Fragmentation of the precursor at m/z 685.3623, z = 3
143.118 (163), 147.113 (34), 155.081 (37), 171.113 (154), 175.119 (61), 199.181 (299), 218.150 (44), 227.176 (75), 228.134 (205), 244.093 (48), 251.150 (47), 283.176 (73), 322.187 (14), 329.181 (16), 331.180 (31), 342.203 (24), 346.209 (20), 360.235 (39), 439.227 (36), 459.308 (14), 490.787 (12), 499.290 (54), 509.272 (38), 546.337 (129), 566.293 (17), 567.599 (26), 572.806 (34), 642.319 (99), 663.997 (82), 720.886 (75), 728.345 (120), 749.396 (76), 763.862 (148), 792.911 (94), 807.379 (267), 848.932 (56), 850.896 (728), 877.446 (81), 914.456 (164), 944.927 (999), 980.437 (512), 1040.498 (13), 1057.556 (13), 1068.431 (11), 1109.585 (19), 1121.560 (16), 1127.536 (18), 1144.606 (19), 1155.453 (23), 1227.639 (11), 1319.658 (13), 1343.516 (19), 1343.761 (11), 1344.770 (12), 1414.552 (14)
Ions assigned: 147.113 = y1, 199.181 = a2, 218.150 = y2, 227.176 = b2, 329.181 = y3-NH3, 342.203 = b3, 346.209 = y3, 490.787 = y8^2, 509.272 = y4, 720.886 = y12^2, 749.396 = y13^2, 792.911 = y14^2, 914.456 = y16^2
Likeliest peptide: LIDQSGPPHEPKFVYQAK
How sure: 0.99
Observed mass: 2053.065 Da
Order taken from the database: P7-E10, P11-V14

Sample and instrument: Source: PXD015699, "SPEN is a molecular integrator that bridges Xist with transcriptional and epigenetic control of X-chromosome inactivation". Species of origin: Mus musculus. Nuclear extracts from 50 million cells, sonication and Benzonase digestion, overnight GFP-trap magnetic agarose immunoprecipitation, five washes. Experimental condition: material: nuclear extract; extract: GFP-trap immunoprecipitate. Digested with trypsin. Peptides were fragmented with HCD and the spectra were recorded on Q Exactive HF-X.